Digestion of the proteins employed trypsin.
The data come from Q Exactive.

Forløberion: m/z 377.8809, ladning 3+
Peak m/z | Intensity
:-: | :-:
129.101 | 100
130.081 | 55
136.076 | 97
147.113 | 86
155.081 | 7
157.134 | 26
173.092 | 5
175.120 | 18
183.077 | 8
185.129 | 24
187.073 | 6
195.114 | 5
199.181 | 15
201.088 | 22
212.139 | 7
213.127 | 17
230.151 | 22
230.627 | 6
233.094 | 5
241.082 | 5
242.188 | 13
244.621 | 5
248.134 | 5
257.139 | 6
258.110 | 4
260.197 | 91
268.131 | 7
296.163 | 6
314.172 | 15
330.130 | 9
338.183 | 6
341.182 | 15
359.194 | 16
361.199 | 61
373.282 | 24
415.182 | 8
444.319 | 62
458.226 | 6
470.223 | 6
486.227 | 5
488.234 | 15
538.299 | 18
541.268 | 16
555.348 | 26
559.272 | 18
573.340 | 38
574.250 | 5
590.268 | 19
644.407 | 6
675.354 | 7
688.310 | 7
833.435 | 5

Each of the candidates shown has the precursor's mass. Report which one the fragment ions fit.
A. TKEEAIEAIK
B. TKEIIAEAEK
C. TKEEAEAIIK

Final answer: C, TKEEAEAIIK.

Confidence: secure
What each peak is: y1-H2O 129.101; y1 147.113; int(AI-CO) 157.134; int(EA-CO) 173.092; int(EA-H2O) 183.077; int(AI) 185.129; int(EA) 201.088; b2-H2O 212.139; b2-NH3 213.127; b2 230.151; y2-H2O 242.188; b4++ 244.621; y2 260.197; int(EAI-H2O) 296.163; int(EAI) 314.172; int(EEA) 330.130; b3-H2O 341.182; b3 359.194; y3 373.282; y4 444.319; int(KEEA) 458.226; b4-H2O 470.223; b4 488.234; b5-H2O 541.268; y5-H2O 555.348; b5 559.272; y6 644.407; b6 688.310